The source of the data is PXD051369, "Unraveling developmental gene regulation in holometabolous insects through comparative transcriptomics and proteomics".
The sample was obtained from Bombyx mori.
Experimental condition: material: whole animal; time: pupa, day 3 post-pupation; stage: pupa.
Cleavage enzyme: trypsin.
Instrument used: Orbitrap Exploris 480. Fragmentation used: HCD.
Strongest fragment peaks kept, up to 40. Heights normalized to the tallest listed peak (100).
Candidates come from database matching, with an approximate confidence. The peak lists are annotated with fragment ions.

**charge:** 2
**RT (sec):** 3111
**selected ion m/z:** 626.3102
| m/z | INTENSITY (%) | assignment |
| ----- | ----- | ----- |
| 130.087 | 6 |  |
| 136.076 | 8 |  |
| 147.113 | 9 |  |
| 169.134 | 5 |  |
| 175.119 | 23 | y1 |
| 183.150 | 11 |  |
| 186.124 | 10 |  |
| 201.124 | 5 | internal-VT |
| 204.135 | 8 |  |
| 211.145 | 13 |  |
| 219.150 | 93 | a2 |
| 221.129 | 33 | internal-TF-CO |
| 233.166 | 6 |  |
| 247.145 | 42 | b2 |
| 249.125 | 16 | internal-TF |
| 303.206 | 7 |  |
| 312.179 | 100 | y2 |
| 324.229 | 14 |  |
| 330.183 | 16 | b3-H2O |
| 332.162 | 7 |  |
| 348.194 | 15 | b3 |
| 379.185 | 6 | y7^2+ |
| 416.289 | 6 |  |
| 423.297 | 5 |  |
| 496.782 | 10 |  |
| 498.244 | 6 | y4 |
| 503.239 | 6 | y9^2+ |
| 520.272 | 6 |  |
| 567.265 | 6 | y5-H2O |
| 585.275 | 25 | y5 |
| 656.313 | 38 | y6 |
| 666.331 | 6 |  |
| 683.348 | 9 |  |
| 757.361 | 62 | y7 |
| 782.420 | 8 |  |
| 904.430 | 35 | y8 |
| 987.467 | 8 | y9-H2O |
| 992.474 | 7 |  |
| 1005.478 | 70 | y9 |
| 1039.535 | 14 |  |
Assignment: FVTFTASADHR
Confidence: 99%
Alternatives: nothing close
Theoretical neutral mass: 1250.6044 Da